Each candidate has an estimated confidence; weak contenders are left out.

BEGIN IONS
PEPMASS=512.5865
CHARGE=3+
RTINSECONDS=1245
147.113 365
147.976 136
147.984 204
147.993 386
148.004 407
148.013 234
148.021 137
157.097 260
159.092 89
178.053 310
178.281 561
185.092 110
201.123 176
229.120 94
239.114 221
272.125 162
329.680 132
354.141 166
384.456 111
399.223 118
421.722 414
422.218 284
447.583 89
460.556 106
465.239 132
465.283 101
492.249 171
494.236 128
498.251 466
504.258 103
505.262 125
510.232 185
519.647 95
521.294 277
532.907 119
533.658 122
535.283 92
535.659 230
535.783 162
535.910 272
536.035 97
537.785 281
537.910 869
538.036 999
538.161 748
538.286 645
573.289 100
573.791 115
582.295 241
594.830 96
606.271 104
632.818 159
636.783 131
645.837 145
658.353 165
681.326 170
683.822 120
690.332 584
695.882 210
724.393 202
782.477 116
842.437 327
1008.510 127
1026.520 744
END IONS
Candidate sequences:
#1 [Carbamyl]-IDTHPSPSHSSTVK - highly likely, 90%
PTMs: carbamylation on the N-terminus; Chemical formula: C64H102N20O24; Precursor mass error: +0.1 ppm; Matched intensity: 34%; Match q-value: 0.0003; Protein match: THO complex subunit 2 (THOC2, Q8NI27); Organism: Homo sapiens; Observed mass: 1534.738 Da; Residues the ladder does not order: P7-S8, S10-V13
Ion assignments:
  1026.520 y10
  690.332 y13++
  421.722 y8++
  147.113 y1
  842.437 y8
  422.218 y12+++
  521.294 y5
  157.097 b1
  582.295 y11++
  510.232 b4
  681.326 y13-H2O++
  354.141 int. DTH
  658.353 y6
  272.125 b2
  632.818 y12++
  465.239 y9++
  329.680 y6++
  636.783 b12-H2O++
  1008.510 y10-H2O
  573.791 y11-H2O++ M+1
  460.556 y13+++
  573.289 y11-H2O++

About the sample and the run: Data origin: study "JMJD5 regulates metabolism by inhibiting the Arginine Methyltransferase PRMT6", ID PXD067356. The study's record names Homo sapiens and Mus musculus. The study asks how the dioxygenase JMJD5 acts on its targets and identifies arginine hydroxylation of ISY1, which then inhibits PRMT6. These runs analyse ISY1 in the presence of wild-type or catalytically dead JMJD5, in triplicate, presumably to detect the JMJD5-dependent hydroxylation. Sample conditions: genotype: JMJD5 catalytically dead mutant. The sample was digested using trypsin. MS/MS on Orbitrap Fusion Lumos, fragmentation by HCD.